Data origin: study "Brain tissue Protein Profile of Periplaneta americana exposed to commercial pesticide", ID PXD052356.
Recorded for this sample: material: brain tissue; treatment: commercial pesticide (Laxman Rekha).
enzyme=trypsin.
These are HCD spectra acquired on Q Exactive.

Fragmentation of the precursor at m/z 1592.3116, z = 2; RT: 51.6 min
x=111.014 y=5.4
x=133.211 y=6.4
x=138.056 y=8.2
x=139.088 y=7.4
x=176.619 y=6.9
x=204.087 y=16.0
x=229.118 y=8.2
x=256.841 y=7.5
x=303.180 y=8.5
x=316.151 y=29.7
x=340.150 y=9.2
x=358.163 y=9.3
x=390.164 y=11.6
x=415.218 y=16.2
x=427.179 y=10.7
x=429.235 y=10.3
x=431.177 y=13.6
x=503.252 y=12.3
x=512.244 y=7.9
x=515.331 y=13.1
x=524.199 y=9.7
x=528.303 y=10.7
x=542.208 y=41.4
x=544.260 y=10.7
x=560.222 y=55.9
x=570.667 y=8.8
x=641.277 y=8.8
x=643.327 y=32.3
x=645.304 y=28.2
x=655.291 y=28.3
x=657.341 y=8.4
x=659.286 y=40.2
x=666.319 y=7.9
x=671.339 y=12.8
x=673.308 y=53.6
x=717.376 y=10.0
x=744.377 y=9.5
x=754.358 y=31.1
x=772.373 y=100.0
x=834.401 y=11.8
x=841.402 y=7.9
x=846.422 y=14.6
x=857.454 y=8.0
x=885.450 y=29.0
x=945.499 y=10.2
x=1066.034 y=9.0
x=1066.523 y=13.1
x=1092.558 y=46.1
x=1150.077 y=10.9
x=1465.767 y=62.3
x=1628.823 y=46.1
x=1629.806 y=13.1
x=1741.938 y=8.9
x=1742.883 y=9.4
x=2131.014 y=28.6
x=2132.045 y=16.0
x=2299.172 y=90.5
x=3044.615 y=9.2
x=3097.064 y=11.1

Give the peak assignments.
int. DL at 229.12; y2 at 303.18; int. DLS at 316.15; b3-H2O at 340.15; b3 at 358.16; int. PYE at 390.16; int. SDIV at 415.22; b4-H2O at 427.18; int. LSDI at 429.24; int. DLSD at 431.18; int. PYEI at 503.25; y4 at 515.33; b5-H2O at 542.21; b5 at 560.22; b6-H2O at 655.29; int. PAPYEI at 671.34; b6 at 673.31; y6 at 717.38; a7 at 744.38; b7-H2O at 754.36; b7 at 772.37; y7 at 846.42; b8 at 885.45; y8 at 945.50; y17++ at 1066.03; y9 at 1092.56; y19++ at 1150.08; y12 at 1465.77; y13 at 1628.82; y14 at 1741.94; y19 at 2299.17

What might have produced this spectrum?
EDLSDIVLPAPYEIYPYLFVESDVIQR
Probability: 99%

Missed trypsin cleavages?
No site was missed.

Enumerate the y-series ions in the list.
y2, y4, y6, y7, y8, y9, y12, y13, y14, y17 and y19.

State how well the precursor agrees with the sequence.
Calculated m/z 1592.3105 implies an error of +0.7 ppm.

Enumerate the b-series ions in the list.
b3, b5, b6, b7 and b8.